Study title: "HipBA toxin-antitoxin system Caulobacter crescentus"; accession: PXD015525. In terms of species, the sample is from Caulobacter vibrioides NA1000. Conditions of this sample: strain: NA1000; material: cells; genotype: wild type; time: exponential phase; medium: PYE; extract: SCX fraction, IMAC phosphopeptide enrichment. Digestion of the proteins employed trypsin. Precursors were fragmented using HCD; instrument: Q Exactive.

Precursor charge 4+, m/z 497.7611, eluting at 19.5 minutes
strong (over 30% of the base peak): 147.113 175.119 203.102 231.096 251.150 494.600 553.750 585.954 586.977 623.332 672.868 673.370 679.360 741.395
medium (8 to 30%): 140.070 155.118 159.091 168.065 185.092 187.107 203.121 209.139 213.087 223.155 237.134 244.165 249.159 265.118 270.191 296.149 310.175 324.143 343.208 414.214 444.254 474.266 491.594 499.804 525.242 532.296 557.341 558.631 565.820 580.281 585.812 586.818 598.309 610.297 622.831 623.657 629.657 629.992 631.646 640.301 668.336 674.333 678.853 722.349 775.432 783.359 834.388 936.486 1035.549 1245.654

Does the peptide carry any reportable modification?
Negative.

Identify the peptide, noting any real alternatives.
{"TEYLHVDAAGRPLSPAYK": "confident"}

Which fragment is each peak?
147.113 (y1), 310.175 (y2), 775.432 (y7), 565.820 (y11++), 1245.654 (y12), 623.332 (y12++), 672.868 (y13++), 741.395 (y14++), 494.600 (y14+++), 532.296 (y15+++), 629.657 (y17+++), 231.096 (b2), 213.087 (b2-H2O), 203.102 (a2), 414.214 (int YLH), 629.992 (y17+++ iso1), 673.370 (y13++ iso1)

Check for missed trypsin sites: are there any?
Missed sites: 0.

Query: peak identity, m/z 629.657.
The ion at m/z 629.657 is y17+++, corresponding to the last 17 residues (EYLHVDAAGRPLSPAYK), charge 3+.